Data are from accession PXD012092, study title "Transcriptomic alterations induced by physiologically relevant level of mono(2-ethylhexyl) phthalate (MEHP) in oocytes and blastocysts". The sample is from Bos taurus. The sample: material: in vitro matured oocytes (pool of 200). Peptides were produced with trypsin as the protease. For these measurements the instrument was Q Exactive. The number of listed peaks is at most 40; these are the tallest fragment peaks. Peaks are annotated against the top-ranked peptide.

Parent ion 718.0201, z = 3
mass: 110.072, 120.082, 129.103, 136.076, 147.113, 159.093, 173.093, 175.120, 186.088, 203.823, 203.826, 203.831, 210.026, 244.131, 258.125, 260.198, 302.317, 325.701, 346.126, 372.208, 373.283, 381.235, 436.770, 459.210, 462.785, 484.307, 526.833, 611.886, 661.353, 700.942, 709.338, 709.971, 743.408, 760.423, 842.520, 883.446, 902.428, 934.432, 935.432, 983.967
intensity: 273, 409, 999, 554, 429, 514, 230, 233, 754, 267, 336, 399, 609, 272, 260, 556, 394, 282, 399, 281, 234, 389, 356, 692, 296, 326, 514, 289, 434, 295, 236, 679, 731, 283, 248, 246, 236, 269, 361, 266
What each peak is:
ion	m/z
y1	147.113
y6	661.353
y7	760.423
y15++	883.446
b2	258.125
y1-H2O	129.103
int VSG	244.131
immonium H	110.072
immonium Y	136.076
immonium W	159.093
Top hit: WAEYHADIYDKVSGEIQK (0.90)
Chemical formula: C98H142N24O31
Theoretical neutral mass: 2151.0273 Da
Precursor mass error: +5.2 ppm
Protein: 14 kDa phosphohistidine phosphatase (PHPT1, Q32PA4)
Location: 49-66
Measured neutral mass: 2151.038 Da
Stretches of unproven order: W1-A2, Y4-K11, S13-Q17